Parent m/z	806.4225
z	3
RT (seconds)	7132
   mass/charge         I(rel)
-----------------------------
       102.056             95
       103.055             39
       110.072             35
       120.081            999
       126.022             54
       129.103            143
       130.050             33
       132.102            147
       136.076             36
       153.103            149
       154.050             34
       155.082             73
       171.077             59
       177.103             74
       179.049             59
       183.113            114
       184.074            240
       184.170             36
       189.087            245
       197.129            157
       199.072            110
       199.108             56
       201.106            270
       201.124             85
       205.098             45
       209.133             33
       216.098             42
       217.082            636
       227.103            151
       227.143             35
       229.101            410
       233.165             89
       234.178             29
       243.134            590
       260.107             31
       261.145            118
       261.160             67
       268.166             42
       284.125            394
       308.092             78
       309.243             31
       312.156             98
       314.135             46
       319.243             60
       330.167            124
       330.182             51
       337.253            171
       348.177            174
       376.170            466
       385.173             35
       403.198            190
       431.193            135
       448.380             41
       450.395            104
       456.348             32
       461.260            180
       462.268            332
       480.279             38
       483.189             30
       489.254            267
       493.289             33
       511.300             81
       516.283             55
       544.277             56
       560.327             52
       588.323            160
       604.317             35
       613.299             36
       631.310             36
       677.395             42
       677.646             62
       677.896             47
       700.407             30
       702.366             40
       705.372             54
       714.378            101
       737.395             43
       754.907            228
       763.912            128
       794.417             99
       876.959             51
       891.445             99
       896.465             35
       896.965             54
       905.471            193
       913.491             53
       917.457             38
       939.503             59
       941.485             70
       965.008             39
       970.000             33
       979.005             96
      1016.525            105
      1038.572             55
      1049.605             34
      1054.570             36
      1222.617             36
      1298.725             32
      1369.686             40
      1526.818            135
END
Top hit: PMFIVNTNVPRASVPEGFLSEL [confident]
Molecular formula: C110H173N27O32S
Calculated monoisotopic mass: 2416.2461 Da
Mass error: -0.2 ppm
Explained intensity: 70%
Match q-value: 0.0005
Protein match: Macrophage migration inhibitory factor (Mif, P34884)
Protein positions: 2-23
Organism: Mus musculus
Measured neutral mass: 2416.246 Da
Identified fragments: imm. E (102.056), imm. F (120.081), y1+ (132.102), int. GF-CO (177.103), int. LS-H2O (183.113), int. SE-CO (189.087), int. VP (197.129), int. SE-H2O (199.072), int. PE-CO (199.108), a2+ (201.106), int. LS (201.124), int. GF (205.098), int. NT (216.098), int. SE (217.082), int. PE (227.103), b2+ (229.101), int. FI-CO (233.165), y2-H2O+ (243.134), y2+ (261.145), int. FI (261.160), int. PEG (284.125), y3-H2O+ (330.167), y3+ (348.177), b3+ (376.170), int. PEGF (431.193), y4+ (461.260), b4+ (489.254), int. PRASV (511.300), int. PEGFL (544.277), a5+ (560.327), b5+ (588.323), int. PEGFLS (631.310), b6+ (702.366), b13-H2O++ (705.372), b13++ (714.378), b14-H2O++ (754.907), b14++ (763.912), b16++ (876.959), y8+ (891.445), b17-H2O++ (896.465), b17-NH3++ (896.965), b17++ (905.471), b8+ (917.457), y18++ (965.008), b18-H2O++ (970.000), b18++ (979.005), b9+ (1016.525), b14+ (1526.818)

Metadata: organism=Mus musculus. Recorded for this sample: material: liver; strain: C57BL/KS; genotype: Lepr db/+; health: lean control; time: age 15 weeks. Enzyme: none (no digestion step). The fragmentation method was HCD.